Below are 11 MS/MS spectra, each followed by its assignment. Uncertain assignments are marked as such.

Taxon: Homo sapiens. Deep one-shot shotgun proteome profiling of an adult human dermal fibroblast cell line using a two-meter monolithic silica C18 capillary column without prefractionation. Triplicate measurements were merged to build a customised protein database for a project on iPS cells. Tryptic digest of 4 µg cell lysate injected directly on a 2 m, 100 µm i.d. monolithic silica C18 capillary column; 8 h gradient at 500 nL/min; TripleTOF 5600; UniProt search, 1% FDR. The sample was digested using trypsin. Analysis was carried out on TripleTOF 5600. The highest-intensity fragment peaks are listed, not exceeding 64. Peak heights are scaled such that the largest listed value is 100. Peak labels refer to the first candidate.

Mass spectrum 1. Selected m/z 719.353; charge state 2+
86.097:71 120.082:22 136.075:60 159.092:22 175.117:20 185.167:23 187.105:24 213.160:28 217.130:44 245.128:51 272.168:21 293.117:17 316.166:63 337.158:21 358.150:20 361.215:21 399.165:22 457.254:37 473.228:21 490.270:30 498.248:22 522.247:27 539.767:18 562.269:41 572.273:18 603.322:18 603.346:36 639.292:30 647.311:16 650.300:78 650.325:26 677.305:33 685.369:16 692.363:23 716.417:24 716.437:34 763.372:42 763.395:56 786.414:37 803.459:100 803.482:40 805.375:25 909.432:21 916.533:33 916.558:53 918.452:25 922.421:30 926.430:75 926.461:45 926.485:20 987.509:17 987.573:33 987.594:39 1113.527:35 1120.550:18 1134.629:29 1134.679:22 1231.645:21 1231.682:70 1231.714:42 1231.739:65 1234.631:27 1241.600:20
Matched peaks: -
Possible sequences: unknown

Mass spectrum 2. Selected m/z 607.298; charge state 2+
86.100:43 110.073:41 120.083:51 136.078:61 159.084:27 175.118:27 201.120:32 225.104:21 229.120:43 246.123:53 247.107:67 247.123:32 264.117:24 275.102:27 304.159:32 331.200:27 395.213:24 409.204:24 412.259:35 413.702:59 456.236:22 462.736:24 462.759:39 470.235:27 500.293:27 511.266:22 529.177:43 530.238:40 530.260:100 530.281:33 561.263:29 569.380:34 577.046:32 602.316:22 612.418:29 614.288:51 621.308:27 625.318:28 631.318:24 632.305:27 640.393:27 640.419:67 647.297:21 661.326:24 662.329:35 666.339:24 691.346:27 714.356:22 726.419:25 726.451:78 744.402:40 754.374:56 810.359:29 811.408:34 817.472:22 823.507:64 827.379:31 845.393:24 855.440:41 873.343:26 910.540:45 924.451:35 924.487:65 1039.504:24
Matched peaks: -
Possible sequences: not identified

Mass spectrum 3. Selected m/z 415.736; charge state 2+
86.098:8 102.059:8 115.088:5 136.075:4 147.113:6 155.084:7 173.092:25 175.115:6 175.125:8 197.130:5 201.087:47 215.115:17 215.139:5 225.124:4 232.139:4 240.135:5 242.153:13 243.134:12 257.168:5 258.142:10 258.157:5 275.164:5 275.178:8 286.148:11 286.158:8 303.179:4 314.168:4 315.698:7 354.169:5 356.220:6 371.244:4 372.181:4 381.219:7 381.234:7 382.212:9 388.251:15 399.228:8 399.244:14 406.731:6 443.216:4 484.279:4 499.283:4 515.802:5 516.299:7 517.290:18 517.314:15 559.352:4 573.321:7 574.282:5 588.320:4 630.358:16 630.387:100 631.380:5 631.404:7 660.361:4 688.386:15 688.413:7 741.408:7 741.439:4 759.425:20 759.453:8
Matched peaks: 86.10 = immonium L/I, 147.11 = y1, 173.09 = a2, 201.09 = b2, 215.14 = int. EL-CO, 225.12 = int. EL-H2O, 243.13 = int. EL, 258.14 = y2-NH3, 314.17 = b3, 315.70 = y5^2+, 356.22 = int. LEI, 388.25 = y3, 406.73 = precursor-H2O^2+, 443.22 = b4, 484.28 = int. LEIQ, 499.28 = y4-H2O, 517.29 = y4, 630.39 = y5, 741.41 = y6-H2O, 759.43 = y6
Possible sequences:
- AELEIQK | 30%
- AELELQK | 30%
Mass alone cannot separate the I and L versions.

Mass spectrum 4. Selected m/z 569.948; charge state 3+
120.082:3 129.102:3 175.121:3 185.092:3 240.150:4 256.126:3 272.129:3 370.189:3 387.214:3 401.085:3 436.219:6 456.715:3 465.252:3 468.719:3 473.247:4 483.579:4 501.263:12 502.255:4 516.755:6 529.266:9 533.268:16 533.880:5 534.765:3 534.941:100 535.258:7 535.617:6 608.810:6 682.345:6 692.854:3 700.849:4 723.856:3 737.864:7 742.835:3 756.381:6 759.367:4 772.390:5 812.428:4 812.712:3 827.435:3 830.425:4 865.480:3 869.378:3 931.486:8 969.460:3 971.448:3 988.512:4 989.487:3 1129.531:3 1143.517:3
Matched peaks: -
Possible sequences: not identified

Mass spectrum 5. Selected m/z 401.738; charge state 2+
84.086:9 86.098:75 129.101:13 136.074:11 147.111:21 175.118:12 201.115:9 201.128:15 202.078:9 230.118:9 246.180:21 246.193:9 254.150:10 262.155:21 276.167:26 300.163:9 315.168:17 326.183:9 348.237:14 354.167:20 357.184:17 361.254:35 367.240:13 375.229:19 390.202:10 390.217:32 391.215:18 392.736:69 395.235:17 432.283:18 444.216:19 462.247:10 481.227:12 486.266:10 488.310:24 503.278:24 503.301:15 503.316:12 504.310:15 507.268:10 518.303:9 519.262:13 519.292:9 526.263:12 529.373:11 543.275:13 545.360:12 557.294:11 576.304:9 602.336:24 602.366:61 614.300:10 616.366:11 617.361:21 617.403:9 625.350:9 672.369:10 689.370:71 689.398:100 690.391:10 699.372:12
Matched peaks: 86.10 = immonium L/I, 129.10 = y1-H2O, 147.11 = y1, 246.18 = y2, 315.17 = b3, 375.23 = y3, 392.74 = precursor-H2O^2+, 488.31 = y4, 557.29 = b5, 672.37 = y6-NH3, 689.37 = y6
Possible sequences:
- LSNLEVK | 50%
- GKELEVK | 10%
Another sequence also explains some of the peaks.

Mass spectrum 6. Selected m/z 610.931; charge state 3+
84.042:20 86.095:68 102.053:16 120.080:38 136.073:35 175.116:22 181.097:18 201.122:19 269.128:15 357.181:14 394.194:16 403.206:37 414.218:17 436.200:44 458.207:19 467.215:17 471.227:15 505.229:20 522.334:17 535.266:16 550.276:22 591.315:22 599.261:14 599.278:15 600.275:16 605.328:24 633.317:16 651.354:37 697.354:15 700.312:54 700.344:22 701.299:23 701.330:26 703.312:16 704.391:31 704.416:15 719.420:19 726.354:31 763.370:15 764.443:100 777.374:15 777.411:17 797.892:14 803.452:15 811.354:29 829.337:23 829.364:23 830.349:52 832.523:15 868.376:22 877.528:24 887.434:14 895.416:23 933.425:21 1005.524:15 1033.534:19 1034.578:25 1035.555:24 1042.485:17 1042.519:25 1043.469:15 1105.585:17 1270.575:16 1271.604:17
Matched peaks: -
Possible sequences: none found

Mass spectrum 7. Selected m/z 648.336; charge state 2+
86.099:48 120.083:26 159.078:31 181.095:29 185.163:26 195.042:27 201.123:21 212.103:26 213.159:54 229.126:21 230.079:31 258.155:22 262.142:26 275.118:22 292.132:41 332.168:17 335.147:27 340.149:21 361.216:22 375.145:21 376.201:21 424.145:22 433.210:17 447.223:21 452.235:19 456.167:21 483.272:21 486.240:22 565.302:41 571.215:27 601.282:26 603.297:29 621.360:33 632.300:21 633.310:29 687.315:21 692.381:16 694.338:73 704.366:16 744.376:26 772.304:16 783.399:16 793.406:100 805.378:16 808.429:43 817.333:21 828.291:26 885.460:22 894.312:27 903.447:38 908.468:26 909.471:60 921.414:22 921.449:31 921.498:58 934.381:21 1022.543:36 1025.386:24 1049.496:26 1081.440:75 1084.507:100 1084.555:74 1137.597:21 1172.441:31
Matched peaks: -
Possible sequences: no reliable match

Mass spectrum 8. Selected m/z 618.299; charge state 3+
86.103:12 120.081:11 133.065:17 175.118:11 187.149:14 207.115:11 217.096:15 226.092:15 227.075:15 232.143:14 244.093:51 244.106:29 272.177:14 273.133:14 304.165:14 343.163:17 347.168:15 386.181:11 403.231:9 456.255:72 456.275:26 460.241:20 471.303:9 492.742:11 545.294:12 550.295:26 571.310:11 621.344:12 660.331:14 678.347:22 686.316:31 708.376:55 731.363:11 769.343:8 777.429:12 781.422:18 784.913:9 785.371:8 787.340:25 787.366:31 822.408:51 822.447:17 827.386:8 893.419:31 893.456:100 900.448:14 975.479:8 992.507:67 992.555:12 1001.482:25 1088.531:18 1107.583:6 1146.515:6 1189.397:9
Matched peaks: -
Possible sequences: no reliable match

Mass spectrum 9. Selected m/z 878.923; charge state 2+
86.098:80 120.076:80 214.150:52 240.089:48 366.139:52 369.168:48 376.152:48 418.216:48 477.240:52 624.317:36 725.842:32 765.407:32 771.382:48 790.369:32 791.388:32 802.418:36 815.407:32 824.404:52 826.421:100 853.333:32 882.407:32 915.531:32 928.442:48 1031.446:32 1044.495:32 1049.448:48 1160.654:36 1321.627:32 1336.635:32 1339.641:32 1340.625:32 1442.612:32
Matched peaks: -
Possible sequences: no confident match

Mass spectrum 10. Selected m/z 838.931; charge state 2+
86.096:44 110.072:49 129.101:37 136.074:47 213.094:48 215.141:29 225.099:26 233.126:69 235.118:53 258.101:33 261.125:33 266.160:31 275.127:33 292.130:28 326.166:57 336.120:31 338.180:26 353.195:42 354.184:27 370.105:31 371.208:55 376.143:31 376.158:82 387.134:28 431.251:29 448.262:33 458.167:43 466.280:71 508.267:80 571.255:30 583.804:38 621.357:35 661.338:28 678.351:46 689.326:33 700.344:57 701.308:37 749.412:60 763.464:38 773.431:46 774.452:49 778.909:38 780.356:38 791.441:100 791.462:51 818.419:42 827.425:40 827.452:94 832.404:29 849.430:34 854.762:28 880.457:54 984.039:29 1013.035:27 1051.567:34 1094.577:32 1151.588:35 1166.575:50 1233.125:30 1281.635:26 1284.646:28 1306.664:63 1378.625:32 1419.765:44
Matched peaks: -
Possible sequences: no peptide assigned

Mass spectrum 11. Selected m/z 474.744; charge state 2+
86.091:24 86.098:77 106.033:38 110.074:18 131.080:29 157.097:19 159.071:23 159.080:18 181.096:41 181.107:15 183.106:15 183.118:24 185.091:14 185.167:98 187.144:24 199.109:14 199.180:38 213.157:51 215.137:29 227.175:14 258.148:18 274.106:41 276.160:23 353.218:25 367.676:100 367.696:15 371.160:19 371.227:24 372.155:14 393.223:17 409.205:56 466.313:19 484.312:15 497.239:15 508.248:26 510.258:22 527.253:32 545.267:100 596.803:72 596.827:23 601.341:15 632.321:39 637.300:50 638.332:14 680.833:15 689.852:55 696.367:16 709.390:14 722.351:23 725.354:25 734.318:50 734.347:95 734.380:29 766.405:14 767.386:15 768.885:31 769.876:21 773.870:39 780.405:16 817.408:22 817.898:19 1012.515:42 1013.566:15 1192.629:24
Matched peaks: 86.10 = immonium L/I, 187.14 = a2, 215.14 = b2, 367.68 = y6^2+, 393.22 = y3, 508.25 = y4, 637.30 = y5, 734.35 = y6
Possible sequences:
- LTPEDFAR | 60%